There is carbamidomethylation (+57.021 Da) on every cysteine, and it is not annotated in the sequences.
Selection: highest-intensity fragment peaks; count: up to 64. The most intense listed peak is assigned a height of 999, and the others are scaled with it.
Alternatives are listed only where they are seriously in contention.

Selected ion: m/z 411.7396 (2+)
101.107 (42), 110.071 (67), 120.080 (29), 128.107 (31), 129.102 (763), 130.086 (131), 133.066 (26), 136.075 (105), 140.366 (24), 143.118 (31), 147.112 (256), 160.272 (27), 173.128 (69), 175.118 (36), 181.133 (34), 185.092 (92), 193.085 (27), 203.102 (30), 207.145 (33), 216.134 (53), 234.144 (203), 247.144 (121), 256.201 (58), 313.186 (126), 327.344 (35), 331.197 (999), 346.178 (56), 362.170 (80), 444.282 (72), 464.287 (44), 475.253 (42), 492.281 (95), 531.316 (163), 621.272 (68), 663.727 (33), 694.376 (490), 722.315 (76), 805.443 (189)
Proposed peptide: KYSLPSK
Confidence in the match: firm, 99%
Other contenders: none close
Theoretical neutral mass: 821.4647 Da | Precursor error: -0.1 ppm | Backbone bonds with an ion: 6 of 6 | Measured neutral mass: 821.465 Da
Fragment matches:
331.197,y3
129.102,y1-18
694.376,y6
147.112,y1
234.144,y2
531.316,y5
130.086,y1-17
313.186,y3-18
136.075,immonium Y
492.281,b4
185.092,PS internal
362.170,b3-17
444.282,y4
216.134,y2-18
464.287,a4
475.253,b4-17
101.107,a1

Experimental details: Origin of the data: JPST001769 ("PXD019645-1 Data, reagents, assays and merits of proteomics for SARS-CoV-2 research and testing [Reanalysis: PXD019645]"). Peptides were produced with trypsin as the protease. Spectra from Orbitrap Fusion Lumos.